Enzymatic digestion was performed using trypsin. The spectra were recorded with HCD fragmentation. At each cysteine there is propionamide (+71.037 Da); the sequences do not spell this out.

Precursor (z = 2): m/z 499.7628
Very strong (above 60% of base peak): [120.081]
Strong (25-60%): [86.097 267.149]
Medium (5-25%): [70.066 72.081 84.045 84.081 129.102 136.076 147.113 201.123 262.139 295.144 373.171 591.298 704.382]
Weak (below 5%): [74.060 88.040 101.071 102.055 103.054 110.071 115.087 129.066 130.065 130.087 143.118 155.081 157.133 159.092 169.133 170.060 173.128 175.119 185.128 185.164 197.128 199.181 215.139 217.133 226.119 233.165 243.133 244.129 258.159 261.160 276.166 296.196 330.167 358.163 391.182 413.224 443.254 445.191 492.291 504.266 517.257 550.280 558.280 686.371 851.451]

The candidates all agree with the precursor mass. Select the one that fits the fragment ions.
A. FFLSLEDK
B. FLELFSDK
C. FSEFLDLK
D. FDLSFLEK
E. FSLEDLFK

Answer: A (FFLSLEDK).

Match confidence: secure, 99%
Interpreted peaks:
  120.08 immonium F
  86.10 immonium L/I
  267.15 a2
  704.38 y6
  262.14 y2
  591.30 y5
  295.14 b2
  84.08 immonium K-17
  129.10 y1-18
  84.05 immonium E-18
  147.11 y1
  373.17 y3-18
  201.12 int. LS
  391.18 y3
  504.27 y4
  173.13 int. LS-28
  130.09 y1-17
  851.45 y7
  233.17 int. FL-28
  358.16 int. LED
  243.13 int. LE
  102.06 immonium E
  330.17 int. SLE
  215.14 int. LE-28
  445.19 int. SLED
  244.13 y2-18
  686.37 y6-18
  88.04 immonium D
  261.16 int. FL